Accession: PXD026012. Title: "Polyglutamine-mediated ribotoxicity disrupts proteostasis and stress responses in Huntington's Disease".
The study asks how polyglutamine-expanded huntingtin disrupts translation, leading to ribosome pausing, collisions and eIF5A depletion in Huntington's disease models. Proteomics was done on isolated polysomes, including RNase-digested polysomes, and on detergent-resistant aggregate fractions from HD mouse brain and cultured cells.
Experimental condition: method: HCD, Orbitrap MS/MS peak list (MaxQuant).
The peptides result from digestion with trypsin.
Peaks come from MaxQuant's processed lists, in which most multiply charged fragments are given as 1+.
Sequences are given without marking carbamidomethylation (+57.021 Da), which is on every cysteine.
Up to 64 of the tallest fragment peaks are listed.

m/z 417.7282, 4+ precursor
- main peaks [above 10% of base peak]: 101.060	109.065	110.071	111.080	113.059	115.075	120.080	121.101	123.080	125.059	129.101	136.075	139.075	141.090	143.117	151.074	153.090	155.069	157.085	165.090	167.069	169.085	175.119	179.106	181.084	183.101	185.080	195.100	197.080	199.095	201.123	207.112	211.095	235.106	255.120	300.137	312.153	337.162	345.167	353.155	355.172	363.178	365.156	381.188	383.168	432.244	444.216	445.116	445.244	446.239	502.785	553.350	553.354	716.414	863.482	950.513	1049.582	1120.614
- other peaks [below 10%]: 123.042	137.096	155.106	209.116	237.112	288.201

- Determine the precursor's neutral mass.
  A neutral mass of 1666.884 Da follows from (m/z − 1.00728) × 4.

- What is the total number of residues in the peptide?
  Peptide length = 14 residues.

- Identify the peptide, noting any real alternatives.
  ELSFAAVSFYHKLR (0.99)

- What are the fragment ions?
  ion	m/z
imm. H	110.07
imm. F	120.08
imm. Y	136.08
y1	175.12
y2	288.20
b3-H2O	312.15
y6^2+	432.24
y4	553.35
y5	716.41
y6	863.48
y7	950.51
y8	1049.58
y9	1120.61

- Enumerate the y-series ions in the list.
  y1, y2, y4, y5, y6, y7, y8 and y9.

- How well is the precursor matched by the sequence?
  The error is +0.3 ppm, given a calculated m/z of 417.7281.

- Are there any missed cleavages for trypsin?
  Yes; the enzyme missed 1, after K12.

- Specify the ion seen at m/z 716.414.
  The peak at m/z 716.414 is y5: the last 5 residues (YHKLR), charge 1+.